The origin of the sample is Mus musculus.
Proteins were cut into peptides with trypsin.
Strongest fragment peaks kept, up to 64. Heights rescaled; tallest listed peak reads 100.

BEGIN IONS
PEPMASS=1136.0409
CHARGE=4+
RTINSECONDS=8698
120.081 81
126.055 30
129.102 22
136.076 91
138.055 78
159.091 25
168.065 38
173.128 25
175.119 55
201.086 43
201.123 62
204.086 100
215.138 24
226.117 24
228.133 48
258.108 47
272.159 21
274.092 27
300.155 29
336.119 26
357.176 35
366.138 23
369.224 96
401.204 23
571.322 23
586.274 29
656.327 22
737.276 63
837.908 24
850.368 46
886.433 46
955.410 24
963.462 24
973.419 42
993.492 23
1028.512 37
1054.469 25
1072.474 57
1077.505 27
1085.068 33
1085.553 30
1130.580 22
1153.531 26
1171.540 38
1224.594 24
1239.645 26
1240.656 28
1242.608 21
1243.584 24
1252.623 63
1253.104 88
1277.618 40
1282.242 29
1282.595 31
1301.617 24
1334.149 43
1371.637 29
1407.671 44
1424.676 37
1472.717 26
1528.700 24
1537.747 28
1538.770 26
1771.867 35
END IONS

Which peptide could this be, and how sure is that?
SLAEADEQEVVAEVQEFYGDYIAVNPHLFSLNILGC[Carbamidomethyl]C[Carbamidomethyl]QGR (prob. 0.99)

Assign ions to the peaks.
{"immonium F": 120.081, "immonium Y": 136.076, "a(2)": 173.128, "y(1)": 175.119, "internal-AE": 201.086, "b(2)": 201.123, "internal-VQ": 228.133, "internal-EQ": 258.108, "b(3)": 272.159, "internal-VAE": 300.155, "internal-YGD": 336.119, "internal-QEV": 357.176, "b(4)": 401.204, "y(6)": 737.276, "y(14)++": 837.908, "y(7)": 850.368, "y(15)++": 886.433, "b(9)-H2O": 955.410, "y(8)": 963.462, "b(9)": 973.419, "y(18)++": 1028.512, "b(10)-H2O": 1054.469, "b(10)": 1072.474, "y(9)": 1077.505, "y(19)++": 1085.068, "b(11)-H2O": 1153.531, "b(11)": 1171.540, "b(12)-H2O": 1224.594, "b(12)": 1242.608, "y(22)-H2O++": 1243.584, "y(22)++": 1252.623, "y(11)": 1277.618, "y(23)++": 1334.149, "b(13)": 1371.637, "y(24)++": 1407.671, "y(12)": 1424.676, "y(13)": 1537.747, "y(15)": 1771.867}

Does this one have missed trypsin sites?
Zero missed sites.

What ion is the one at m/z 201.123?
That's b(2) at m/z 201.123, in other words the first 2 residues (SL), charge 1+.

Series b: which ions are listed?
b2, b3, b4, b9, b10, b11, b12 and b13.